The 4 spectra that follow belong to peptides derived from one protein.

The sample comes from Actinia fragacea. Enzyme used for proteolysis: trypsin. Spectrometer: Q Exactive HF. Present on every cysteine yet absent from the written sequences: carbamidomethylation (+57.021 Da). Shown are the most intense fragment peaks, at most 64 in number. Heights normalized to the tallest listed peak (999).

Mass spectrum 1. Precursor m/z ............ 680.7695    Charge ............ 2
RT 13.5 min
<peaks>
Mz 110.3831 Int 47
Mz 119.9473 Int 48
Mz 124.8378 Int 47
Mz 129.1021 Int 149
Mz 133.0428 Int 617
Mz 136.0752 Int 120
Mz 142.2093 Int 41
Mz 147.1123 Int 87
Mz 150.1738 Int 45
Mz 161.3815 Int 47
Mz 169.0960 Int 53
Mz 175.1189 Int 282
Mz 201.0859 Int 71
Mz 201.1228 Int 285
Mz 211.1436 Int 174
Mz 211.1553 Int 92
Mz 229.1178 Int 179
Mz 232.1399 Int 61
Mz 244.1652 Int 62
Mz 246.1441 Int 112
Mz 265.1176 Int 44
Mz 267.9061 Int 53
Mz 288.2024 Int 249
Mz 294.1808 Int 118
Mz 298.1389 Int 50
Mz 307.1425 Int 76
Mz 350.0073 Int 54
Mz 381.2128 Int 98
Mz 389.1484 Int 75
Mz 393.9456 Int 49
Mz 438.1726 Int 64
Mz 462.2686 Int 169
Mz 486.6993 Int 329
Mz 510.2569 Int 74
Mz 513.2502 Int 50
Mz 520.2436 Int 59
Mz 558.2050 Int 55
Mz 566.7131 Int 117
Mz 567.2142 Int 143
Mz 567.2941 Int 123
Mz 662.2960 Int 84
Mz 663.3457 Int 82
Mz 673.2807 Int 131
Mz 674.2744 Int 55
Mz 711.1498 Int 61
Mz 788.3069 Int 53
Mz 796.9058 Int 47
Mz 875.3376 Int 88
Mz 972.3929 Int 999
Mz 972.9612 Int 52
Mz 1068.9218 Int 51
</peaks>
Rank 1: DLCPSDCSGHGR 99%
What each peak is: 133.0428 (immonium C(cam)), 175.1189 (y1), 201.1228 (a2), 229.1178 (b2), 232.1399 (y2), 389.1484 (b3), 438.1726 (y8^2), 486.6993 (y9^2), 513.2502 (y5), 558.2050 (y10-NH3^2), 566.7131 (y10^2), 567.2142 (y10^2 13C), 673.2807 (y6), 788.3069 (y7), 875.3376 (y8), 972.3929 (y9)

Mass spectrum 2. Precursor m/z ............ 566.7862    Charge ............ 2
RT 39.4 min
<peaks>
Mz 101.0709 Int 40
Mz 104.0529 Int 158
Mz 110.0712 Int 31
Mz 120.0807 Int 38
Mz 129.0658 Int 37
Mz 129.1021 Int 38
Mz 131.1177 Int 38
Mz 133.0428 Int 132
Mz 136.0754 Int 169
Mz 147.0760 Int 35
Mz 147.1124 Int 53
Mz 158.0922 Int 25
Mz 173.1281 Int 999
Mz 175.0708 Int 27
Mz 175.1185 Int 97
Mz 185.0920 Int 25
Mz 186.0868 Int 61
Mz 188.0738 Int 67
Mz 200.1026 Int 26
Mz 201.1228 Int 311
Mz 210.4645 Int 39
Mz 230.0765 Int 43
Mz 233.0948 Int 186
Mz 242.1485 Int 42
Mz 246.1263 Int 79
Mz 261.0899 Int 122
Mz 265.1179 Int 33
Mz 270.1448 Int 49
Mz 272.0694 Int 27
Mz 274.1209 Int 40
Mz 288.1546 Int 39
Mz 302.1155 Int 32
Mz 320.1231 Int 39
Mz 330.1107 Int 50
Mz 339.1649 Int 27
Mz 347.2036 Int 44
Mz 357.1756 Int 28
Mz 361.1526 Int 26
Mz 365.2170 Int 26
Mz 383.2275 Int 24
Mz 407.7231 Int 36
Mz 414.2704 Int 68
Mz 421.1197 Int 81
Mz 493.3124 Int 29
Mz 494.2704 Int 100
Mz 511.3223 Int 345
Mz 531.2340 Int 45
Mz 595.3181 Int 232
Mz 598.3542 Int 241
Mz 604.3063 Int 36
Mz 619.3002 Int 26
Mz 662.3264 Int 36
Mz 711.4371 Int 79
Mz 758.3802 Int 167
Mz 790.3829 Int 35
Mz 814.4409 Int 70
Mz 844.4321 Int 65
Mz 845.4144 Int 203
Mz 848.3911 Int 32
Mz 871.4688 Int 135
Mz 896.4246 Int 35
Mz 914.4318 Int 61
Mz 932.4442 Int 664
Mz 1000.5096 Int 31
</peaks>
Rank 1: SLSSYTFTAR 99%
What each peak is: 120.0807 (immonium F), 136.0754 (immonium Y), 147.0760 (int SS-CO), 158.0922 (y1-NH3), 173.1281 (a2), 175.0708 (int SS), 175.1185 (y1), 201.1228 (b2), 265.1179 (int YT), 270.1448 (b3-H2O), 288.1546 (b3), 347.2036 (y3), 357.1756 (b4-H2O), 494.2704 (y4), 595.3181 (y5), 758.3802 (y6), 845.4144 (y7), 914.4318 (y8-H2O), 932.4442 (y8)

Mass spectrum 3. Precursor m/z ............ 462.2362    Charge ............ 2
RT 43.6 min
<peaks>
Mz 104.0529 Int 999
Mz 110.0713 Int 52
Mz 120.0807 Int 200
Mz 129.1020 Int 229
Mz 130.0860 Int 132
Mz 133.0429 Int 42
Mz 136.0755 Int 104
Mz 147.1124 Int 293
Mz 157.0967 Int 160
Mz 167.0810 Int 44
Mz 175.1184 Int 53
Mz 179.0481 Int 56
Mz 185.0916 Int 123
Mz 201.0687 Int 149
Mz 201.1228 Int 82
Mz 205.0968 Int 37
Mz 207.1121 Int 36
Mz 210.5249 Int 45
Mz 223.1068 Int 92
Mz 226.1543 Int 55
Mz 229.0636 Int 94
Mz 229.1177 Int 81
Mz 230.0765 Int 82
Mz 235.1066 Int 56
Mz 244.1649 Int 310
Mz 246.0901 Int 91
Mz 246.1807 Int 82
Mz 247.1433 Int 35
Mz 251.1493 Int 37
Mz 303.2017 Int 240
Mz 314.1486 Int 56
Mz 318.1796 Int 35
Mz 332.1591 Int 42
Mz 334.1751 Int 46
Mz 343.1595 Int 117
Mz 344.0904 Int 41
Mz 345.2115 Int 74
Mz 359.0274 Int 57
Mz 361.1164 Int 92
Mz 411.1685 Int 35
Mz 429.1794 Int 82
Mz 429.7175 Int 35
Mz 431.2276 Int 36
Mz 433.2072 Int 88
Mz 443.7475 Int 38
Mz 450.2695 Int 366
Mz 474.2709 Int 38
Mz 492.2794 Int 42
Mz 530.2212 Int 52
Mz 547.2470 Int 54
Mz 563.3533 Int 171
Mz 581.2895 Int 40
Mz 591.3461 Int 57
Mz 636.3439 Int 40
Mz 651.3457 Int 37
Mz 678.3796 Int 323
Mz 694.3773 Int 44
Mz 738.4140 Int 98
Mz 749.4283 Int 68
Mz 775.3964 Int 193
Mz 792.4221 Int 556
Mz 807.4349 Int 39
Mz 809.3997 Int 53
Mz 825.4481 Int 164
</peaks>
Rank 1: MNDIFGVK 99%
What each peak is: 104.0529 (immonium M), 120.0807 (immonium F), 129.1020 (y1-H2O), 130.0860 (y1-NH3), 147.1124 (y1), 157.0967 (int GV), 201.1228 (int DI-CO), 205.0968 (int FG), 229.0636 (b2-NH3), 229.1177 (int DI), 230.0765 (int ND), 246.0901 (b2), 246.1807 (y2), 303.2017 (y3), 318.1796 (int IFG), 343.1595 (int NDI), 344.0904 (b3-NH3), 361.1164 (b3), 433.2072 (int DIFG), 450.2695 (y4), 563.3533 (y5), 678.3796 (y6), 775.3964 (y7-NH3), 792.4221 (y7)

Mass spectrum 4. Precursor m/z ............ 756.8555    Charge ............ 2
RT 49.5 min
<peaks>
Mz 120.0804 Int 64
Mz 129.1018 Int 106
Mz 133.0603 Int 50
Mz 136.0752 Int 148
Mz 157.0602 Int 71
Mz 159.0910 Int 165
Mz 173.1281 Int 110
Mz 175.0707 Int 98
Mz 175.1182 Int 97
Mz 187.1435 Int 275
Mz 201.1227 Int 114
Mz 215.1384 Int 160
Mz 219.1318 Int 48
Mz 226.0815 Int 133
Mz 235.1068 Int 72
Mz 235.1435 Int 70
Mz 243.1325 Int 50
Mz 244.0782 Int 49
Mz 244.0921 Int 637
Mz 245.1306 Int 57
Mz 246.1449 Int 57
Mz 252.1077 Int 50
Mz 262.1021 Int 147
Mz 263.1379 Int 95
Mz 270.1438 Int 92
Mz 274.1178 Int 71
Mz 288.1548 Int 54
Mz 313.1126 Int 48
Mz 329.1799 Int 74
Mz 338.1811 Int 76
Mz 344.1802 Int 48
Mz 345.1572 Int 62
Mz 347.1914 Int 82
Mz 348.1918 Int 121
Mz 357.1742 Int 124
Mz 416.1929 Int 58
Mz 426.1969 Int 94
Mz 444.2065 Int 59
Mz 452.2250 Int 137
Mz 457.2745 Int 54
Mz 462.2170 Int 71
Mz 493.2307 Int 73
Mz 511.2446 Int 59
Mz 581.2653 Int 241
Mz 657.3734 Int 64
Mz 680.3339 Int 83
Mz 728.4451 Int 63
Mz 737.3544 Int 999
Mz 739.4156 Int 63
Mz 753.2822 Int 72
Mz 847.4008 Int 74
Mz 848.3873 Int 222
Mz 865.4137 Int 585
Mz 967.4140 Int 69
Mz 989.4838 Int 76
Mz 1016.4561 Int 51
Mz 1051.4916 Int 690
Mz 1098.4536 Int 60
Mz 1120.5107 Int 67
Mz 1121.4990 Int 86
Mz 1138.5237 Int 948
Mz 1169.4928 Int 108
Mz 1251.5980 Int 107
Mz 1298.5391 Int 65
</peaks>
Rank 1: SSSLSWQGVENYR 99%
What each peak is: 136.0752 (immonium Y), 157.0602 (b2-H2O), 159.0910 (immonium W), 173.1281 (int SL-CO), 175.0707 (b2), 175.1182 (y1), 201.1227 (int SL), 244.0921 (b3-H2O), 262.1021 (b3), 270.1438 (int SSL-H2O), 274.1178 (int SW), 288.1548 (int SSL), 338.1811 (y2), 357.1742 (b4-H2O), 444.2065 (b5-H2O), 452.2250 (y3), 462.2170 (b5), 581.2653 (y4), 680.3339 (y5), 737.3544 (y6), 847.4008 (y7-H2O), 848.3873 (y7-NH3), 865.4137 (y7), 1051.4916 (y8), 1120.5107 (y9-H2O), 1121.4990 (y9-NH3), 1138.5237 (y9), 1251.5980 (y10)

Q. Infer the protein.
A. von Willebrand factor D and EGF domain-containing protein-like (LOC116305156, A0A6P8IUZ9, Actinia tenebrosa).

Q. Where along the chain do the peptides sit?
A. SSSLSWQGVENYR (307-319), SLSSYTFTAR (695-704), DLCPSDCSGHGR (716-727), MNDIFGVK (813-820).

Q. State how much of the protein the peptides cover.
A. 43 of the 1268 residues, or 3%.